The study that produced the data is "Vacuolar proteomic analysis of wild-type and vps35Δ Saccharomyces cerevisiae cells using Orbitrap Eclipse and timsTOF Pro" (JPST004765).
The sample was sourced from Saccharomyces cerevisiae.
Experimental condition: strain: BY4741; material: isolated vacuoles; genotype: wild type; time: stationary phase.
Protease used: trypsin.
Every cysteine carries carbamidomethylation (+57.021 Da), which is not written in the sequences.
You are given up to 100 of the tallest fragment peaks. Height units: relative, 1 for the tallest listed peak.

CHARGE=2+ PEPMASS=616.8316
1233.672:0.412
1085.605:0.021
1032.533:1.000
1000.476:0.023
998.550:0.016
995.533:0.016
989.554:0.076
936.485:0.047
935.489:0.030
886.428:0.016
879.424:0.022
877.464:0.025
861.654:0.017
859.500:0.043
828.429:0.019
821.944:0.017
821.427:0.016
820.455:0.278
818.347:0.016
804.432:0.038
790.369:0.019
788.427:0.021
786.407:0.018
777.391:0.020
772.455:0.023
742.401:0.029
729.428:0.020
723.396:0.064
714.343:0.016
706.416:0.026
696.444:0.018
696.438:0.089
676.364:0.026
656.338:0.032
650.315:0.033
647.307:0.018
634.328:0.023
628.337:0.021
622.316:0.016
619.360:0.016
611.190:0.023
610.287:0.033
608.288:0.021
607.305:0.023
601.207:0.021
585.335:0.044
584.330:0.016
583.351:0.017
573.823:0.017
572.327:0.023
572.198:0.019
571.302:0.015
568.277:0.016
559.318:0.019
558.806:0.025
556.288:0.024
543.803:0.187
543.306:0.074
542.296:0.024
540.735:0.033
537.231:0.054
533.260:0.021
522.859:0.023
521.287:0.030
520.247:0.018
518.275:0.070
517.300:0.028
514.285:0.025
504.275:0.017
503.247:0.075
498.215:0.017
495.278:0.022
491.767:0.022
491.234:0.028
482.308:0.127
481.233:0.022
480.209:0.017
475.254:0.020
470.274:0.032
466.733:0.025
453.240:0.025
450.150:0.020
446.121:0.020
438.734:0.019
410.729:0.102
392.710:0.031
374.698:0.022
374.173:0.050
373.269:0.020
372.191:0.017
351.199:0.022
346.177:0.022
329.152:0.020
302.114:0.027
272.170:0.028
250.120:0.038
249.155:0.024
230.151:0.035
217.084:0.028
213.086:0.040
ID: FPEYITPIPR
Reliability: probable, 90%
Other contenders: none close
Modified residues: none | Elemental formula: C60H89N13O15 | Calculated mass: 1231.6601 Da | Precursor error: -9.3 ppm | Cleavages seen: 6 of 9 | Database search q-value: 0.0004 | Source protein: Serine/threonine-protein kinase KIN4 (KIN4, Q01919) | Protein positions: 278-287 | Precursor neutral mass: 1231.649 Da | Residues the ladder does not order: P2-E3, P7-I8, P9-R10
Fragment annotation:
272.170 y2
482.308 y4
583.351 y5
696.438 y6
859.500 y7
1085.605 y9
543.306 y9(2+)
374.173 b3
537.231 b4
650.315 b5
346.177 a3
622.316 a5